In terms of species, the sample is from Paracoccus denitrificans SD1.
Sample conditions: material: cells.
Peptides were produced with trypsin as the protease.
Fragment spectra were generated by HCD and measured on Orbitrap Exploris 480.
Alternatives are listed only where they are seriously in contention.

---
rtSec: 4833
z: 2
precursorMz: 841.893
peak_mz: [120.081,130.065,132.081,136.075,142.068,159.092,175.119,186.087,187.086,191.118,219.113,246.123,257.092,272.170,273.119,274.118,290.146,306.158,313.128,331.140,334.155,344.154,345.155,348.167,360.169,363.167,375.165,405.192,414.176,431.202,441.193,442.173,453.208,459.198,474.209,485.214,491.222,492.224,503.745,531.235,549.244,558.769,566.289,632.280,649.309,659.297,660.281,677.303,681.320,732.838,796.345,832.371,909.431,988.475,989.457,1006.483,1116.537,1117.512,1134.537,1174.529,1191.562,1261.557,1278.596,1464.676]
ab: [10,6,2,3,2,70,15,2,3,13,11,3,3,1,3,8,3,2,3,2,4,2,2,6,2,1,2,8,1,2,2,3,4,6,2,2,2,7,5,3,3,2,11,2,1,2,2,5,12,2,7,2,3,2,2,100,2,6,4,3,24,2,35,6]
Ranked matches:
  AFWSGQPLDDLYDR (near certain)
Modifications: none
Share of listed intensity explained: 89%
Organism: Paracoccus denitrificans
Neutral mass: 1681.771 Da
Fragment ions:
imm. F 120.081
imm. Y 136.075
imm. W 159.092
y1 175.119
int. GQ 186.087
a2 191.118
b2 219.113
int. WS-CO 246.123
y2-NH3 273.119
int. WS 274.118
y2 290.146
int. FW-CO 306.158
int. WSG-H2O 313.128
int. WSG 331.140
int. FW 334.155
b3 405.192
y3 453.208
int. WSGQ 459.198
b4-H2O 474.209
b4 492.224
y8++ 503.745
b5-H2O 531.235
b5 549.244
y9-H2O++ 558.769
y4 566.289
a6 649.309
b6-H2O 659.297
b6-NH3 660.281
b6 677.303
y5 681.320
y12++ 732.838
y6 796.345
y7 909.431
y8-H2O 988.475
y8-NH3 989.457
y8 1006.483
y9-H2O 1116.537
y9 1134.537
y10-NH3 1174.529
y10 1191.562
y11-NH3 1261.557
y11 1278.596
y12 1464.676